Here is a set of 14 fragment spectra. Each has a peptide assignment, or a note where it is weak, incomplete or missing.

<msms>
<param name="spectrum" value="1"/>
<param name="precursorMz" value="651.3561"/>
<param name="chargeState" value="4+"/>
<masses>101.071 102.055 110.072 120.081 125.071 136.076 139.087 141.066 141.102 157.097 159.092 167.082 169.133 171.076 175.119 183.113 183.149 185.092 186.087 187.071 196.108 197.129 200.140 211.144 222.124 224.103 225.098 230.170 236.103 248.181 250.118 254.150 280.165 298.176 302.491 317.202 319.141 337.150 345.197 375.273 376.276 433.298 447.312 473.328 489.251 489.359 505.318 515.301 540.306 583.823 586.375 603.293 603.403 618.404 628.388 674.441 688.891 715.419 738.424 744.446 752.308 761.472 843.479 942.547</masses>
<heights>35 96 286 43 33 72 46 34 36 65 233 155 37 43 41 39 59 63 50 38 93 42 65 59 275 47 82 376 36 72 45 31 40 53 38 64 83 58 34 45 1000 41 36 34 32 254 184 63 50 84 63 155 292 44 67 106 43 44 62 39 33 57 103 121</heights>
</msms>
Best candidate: unknown

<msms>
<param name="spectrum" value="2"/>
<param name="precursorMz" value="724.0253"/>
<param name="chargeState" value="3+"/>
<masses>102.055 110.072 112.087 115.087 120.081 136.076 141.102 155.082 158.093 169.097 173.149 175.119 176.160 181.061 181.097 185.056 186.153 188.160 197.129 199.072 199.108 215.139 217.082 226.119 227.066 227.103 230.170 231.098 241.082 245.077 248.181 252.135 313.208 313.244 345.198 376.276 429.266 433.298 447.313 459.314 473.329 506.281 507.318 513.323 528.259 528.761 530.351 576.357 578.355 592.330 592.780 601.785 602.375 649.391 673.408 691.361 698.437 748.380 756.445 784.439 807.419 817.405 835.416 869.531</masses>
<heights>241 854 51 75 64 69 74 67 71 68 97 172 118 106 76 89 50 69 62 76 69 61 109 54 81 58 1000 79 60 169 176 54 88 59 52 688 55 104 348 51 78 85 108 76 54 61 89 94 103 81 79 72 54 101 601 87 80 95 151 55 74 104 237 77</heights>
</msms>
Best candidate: no peptide assigned

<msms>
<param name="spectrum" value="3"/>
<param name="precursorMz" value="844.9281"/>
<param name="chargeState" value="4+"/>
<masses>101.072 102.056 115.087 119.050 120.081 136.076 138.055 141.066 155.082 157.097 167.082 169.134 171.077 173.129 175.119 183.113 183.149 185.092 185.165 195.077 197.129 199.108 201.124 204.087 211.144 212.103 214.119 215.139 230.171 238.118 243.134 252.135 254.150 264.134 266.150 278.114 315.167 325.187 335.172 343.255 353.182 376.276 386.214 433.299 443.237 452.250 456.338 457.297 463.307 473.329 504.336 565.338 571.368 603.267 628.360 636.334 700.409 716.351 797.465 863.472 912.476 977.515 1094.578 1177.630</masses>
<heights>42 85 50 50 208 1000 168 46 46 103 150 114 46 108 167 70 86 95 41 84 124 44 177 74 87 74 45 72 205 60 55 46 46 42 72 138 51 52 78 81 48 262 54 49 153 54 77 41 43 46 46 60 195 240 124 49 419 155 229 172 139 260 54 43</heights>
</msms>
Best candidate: no confident match

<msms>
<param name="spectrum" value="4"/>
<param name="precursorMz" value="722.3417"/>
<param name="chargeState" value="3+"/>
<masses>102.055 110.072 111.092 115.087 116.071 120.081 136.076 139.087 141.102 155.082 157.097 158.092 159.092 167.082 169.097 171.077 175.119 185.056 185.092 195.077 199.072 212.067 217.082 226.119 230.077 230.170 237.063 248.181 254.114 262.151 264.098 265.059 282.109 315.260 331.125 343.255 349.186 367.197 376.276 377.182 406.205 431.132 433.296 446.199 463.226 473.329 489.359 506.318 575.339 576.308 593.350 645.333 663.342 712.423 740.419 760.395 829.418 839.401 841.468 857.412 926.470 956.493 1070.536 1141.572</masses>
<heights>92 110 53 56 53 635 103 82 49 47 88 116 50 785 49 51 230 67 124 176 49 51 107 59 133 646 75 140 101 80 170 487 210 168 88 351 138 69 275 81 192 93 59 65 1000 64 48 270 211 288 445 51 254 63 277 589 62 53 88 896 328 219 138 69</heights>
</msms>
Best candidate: (tmt)-IYSFTDNAPS(ph)PSIGGSSR
Est. probability: 99%
Fragment ions: 175.12 is y1 | 262.15 is y2 | 349.19 is y3 | 406.21 is y4 | 463.23 is y5 | 576.31 is y6 | 663.34 is y7 | 760.40 is y8 | 343.26 is b1 | 506.32 is b2 | 593.35 is b3 | 740.42 is b4 | 841.47 is b5 | 956.49 is b6 | 1070.54 is b7 | 1141.57 is b8 | 158.09 is y1-NH3 | 446.20 is y5-NH3 | 645.33 is y7-H2O | 829.42 is y9-H3PO4 | 926.47 is y10-H3PO4 | 575.34 is b3-H2O | 315.26 is a1 | 712.42 is a4 | 141.10 is AP-CO internal | 157.10 is PS-CO internal | 167.08 is PS-H2O internal | 169.10 is AP internal | 185.09 is PS internal | 199.07 is TD-H2O internal | 217.08 is TD internal | 230.08 is DN internal | 237.06 is PS(ph)-CO internal | 265.06 is PS(ph) internal | 331.13 is TDN internal | 120.08 is immonium F | 136.08 is immonium Y | 230.17 is cleaved tag

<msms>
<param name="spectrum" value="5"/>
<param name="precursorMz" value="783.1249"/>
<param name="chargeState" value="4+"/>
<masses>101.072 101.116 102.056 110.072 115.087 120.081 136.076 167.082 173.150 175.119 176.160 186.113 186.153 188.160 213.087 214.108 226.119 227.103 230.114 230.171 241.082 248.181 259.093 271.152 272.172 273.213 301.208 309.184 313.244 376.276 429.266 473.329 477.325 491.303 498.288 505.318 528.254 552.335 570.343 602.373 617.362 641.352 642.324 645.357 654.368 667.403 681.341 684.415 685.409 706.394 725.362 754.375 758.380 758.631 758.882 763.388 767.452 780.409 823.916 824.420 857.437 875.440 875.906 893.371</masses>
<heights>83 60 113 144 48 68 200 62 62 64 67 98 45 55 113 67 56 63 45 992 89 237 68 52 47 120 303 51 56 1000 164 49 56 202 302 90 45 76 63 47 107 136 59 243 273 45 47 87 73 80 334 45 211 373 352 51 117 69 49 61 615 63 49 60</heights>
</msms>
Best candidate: (tmt)-AQS(ph)FPDNRQEYSDRETQLYDK(tmt) selected as M+1
Est. probability: 95%
Fragment ions: 376.28 is y1 | 491.30 is y2 | 654.37 is y3 | 767.45 is y4 | 641.35 is y8++ | 823.92 is y11++ | 725.36 is y15+++ | 301.21 is b1 | 429.27 is b2 | 498.29 is b3-H3PO4 | 645.36 is b4-H3PO4 | 857.44 is b6-H3PO4 | 273.21 is a1 | 758.38 is precursor-H3PO4++++ | 213.09 is PD internal | 230.11 is TQ internal | 271.15 is NR internal | 528.25 is NRQE internal | 101.07 is immonium Q | 102.06 is immonium E | 120.08 is immonium F | 136.08 is immonium Y | 230.17 is cleaved tag | 758.63 is precursor-H3PO4++++ iso1 | 758.88 is precursor-H3PO4++++ iso2 | 824.42 is y11++ iso1

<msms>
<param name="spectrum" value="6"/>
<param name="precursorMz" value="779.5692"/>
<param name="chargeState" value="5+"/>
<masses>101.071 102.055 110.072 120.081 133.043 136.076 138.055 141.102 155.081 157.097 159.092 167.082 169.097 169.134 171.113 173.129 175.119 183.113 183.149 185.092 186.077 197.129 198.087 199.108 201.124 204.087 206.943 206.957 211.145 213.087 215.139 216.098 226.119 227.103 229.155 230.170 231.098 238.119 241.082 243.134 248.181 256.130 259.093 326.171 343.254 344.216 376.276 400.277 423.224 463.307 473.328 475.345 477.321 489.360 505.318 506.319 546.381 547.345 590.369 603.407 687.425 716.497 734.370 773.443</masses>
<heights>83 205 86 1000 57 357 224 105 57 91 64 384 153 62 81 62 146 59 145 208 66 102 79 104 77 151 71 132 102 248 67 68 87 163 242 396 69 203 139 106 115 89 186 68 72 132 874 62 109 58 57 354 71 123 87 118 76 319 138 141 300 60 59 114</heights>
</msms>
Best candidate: unidentified

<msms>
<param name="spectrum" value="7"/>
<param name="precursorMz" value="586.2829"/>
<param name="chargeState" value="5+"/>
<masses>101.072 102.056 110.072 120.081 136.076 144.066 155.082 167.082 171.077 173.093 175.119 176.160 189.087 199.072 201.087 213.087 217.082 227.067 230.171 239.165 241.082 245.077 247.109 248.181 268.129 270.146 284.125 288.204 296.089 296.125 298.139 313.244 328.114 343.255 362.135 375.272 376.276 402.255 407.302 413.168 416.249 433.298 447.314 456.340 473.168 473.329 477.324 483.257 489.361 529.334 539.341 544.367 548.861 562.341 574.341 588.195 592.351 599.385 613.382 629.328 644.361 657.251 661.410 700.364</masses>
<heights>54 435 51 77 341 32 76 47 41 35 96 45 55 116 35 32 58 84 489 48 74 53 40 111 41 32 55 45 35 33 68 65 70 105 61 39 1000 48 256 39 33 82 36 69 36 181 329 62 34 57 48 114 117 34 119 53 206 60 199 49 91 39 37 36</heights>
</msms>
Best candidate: unknown

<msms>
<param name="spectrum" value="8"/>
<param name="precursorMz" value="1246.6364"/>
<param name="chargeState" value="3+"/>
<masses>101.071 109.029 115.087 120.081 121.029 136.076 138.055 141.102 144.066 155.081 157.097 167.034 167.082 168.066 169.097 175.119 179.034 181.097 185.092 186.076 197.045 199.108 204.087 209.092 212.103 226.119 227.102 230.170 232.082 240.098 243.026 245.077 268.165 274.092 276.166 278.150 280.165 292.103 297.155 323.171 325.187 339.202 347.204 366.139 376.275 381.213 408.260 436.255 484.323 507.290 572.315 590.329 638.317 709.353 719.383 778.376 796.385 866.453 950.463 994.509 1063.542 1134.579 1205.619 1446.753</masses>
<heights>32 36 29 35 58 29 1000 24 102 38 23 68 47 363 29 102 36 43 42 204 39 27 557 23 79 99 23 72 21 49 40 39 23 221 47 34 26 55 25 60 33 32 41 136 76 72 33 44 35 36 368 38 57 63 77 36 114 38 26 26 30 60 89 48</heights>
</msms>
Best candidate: unidentified

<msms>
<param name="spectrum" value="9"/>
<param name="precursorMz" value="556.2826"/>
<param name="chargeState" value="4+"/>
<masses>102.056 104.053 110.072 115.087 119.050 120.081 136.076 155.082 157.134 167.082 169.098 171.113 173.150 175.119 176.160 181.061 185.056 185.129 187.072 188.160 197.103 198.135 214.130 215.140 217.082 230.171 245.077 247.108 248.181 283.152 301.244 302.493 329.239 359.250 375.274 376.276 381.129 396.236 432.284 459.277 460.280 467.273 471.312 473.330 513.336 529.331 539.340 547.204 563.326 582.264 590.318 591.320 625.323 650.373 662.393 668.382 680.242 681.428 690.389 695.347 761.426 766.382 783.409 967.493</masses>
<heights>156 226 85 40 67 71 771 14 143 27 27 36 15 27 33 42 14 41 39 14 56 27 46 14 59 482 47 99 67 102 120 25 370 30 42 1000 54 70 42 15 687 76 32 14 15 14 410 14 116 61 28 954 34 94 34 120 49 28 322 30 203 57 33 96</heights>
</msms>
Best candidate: no confident match

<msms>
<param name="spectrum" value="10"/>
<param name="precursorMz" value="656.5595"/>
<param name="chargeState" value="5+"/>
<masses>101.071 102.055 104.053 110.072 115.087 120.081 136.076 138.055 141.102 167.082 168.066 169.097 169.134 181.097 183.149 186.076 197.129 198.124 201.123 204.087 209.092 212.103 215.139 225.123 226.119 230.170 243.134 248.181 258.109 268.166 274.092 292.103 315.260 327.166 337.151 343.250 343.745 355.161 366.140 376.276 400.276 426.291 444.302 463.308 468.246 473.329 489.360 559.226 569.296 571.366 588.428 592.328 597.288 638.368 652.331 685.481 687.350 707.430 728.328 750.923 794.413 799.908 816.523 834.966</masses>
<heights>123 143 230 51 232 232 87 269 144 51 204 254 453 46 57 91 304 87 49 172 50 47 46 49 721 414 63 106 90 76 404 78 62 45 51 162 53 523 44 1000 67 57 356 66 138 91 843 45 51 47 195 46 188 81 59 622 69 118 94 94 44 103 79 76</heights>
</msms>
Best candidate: no confident match

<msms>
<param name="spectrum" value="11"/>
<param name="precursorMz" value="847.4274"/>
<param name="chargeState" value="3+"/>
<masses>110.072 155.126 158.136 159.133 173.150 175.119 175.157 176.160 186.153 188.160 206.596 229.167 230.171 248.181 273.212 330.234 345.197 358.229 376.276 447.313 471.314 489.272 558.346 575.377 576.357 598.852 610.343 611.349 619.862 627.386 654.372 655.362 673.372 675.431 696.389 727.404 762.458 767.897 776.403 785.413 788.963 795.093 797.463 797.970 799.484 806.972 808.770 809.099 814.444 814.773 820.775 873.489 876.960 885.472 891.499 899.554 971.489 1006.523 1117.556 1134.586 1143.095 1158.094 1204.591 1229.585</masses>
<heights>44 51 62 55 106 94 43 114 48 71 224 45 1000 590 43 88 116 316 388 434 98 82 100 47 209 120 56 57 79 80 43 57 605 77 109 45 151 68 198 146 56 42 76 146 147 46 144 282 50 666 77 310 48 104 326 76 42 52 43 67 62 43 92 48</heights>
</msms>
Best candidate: (tmt)-QISDRGPVRS(ph)EDESVEAK(tmt)
Est. probability: 95%
Fragment ions: 376.28 is y1 | 447.31 is y2 | 576.36 is y3 | 675.43 is y4 | 762.46 is y5 | 891.50 is y6 | 1006.52 is y7 | 358.23 is b1 | 471.31 is b2 | 558.35 is b3 | 673.37 is b4 | 619.86 is b9++ | 873.49 is y6-H2O | 1117.56 is y8-H2O | 1204.59 is y9-H3PO4 | 885.47 is y14-H3PO4++ | 655.36 is b4-H2O | 611.35 is b9-NH3++ | 654.37 is b10-H3PO4++ | 776.40 is b12-H3PO4++ | 330.23 is a1 | 814.77 is precursor-H3PO4+++ | 230.17 is cleaved tag

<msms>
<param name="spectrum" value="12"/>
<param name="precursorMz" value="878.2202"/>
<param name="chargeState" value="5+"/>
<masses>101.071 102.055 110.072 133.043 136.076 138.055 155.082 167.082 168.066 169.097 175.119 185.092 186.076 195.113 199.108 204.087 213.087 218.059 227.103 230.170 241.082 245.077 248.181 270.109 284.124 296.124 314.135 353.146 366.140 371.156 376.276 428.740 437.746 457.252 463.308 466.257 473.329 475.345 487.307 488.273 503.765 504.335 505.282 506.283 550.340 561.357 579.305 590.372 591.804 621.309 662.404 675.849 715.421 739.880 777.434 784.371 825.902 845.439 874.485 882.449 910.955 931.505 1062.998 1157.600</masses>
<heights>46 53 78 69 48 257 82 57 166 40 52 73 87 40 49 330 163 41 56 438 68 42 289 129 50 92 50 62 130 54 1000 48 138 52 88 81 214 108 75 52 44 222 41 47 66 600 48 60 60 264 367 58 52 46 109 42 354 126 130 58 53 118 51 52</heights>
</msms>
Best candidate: no confident match

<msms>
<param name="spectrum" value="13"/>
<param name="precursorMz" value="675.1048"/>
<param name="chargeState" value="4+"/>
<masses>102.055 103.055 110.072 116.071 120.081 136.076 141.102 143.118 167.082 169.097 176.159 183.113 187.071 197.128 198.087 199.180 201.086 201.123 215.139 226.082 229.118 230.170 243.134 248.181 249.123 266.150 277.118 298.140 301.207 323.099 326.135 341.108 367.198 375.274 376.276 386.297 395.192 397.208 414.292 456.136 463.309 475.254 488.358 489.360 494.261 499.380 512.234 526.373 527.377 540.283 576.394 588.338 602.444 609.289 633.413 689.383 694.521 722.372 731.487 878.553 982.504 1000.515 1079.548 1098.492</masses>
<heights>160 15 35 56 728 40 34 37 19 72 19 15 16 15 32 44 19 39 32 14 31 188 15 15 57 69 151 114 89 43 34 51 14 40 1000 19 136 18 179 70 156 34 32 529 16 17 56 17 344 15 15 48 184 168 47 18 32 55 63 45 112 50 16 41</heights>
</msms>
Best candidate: no confident match

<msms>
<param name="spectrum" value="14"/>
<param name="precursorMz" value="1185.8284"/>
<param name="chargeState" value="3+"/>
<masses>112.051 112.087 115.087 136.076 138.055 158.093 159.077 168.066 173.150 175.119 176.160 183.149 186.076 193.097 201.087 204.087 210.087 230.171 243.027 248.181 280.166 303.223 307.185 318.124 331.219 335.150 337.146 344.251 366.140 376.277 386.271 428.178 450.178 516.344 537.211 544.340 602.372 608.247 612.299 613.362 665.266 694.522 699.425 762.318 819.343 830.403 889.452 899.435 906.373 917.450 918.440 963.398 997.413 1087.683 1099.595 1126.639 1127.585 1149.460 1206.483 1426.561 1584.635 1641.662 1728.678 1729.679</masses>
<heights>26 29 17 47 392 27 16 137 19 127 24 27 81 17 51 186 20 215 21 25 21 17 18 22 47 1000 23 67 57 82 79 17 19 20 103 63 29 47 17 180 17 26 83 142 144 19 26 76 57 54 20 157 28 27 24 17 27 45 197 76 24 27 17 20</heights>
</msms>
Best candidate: unknown

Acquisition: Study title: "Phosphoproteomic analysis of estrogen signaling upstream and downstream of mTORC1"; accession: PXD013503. The sample is from Homo sapiens. Which instrument? Q Exactive.